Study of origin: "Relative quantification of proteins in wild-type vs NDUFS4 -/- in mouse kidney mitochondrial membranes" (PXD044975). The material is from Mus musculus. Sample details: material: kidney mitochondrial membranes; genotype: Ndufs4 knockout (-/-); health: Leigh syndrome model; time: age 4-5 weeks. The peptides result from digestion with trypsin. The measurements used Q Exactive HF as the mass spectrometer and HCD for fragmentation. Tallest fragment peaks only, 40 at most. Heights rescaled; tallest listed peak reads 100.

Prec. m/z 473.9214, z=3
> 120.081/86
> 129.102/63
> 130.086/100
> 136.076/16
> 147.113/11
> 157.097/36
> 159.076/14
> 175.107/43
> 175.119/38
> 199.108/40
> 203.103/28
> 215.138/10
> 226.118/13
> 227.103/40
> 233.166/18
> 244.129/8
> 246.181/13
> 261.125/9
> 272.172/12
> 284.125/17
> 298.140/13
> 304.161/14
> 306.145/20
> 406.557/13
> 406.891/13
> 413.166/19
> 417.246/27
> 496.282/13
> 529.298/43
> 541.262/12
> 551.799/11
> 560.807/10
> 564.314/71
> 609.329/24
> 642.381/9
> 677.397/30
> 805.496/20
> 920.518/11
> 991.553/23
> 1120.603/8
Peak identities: y1 +R at 175.119; y2 +E at 304.161; y3 +L at 417.246; y4 +F at 564.314; y5 +I at 677.397; y6 +K at 805.496; y7 +D at 920.518; y8 +A at 991.553; y8++ at 496.282; y9 +E at 1120.603; y9++ at 560.807; y10++ +P at 609.329; y10+++ at 406.557; b2 +TT at 203.103; y9-H2O++ at 551.799; a2 at 175.107; int. TP at 199.108; int. PE at 227.103; int. DK at 244.129; int. PEA at 298.140; int. PEAD at 413.166; int. PEADK at 541.262; immonium F at 120.081; y10+++ 13C at 406.891
Rank 1: TTPEADKIFLER
Probability correct: 99%
Modifications: none
Calculated monoisotopic mass: 1418.7405 Da
Precursor error: +1.3 ppm
Share of listed intensity explained: 60%
Bonds covered: 10 of 11
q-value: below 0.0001
Protein's organism: Mus musculus
Measured neutral mass: 1418.742 Da
Specificity: one end was not made by the enzyme
Residues whose order the peaks leave open: none